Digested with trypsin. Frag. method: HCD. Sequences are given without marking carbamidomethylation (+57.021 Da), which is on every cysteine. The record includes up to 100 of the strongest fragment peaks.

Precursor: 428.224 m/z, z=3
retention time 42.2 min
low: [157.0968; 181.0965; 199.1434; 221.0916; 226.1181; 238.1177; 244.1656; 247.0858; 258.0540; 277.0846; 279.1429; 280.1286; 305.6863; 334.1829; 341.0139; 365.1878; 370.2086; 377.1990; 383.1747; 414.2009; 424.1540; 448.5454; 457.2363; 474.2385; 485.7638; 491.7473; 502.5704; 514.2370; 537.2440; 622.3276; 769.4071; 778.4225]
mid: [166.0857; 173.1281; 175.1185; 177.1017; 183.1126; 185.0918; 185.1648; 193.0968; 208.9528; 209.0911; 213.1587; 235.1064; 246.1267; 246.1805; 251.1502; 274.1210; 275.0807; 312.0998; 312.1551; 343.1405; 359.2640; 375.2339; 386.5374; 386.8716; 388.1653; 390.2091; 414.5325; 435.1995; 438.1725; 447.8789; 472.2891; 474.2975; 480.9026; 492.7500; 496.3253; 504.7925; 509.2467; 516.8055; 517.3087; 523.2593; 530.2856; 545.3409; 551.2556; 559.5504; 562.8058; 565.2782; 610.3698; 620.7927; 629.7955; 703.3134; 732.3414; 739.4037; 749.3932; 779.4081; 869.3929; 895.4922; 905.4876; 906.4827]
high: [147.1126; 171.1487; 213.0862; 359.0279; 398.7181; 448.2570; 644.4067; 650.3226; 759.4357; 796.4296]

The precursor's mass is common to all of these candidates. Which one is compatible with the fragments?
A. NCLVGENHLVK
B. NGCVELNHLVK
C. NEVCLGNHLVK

Option A.

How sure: 0.99
Explained peaks:
147.11 y1
246.18 y2
359.26 y3
496.33 y4
610.37 y5
305.69 y5²⁺
739.40 y6
370.21 y6²⁺
796.43 y7
398.72 y7²⁺
895.49 y8
448.26 y8²⁺
504.79 y9²⁺
275.08 b2
388.17 b3
778.42 y7-H2O
779.41 y7-NH3
390.21 y7-NH3²⁺
258.05 b2-NH3
247.09 a2
438.17 internal GENH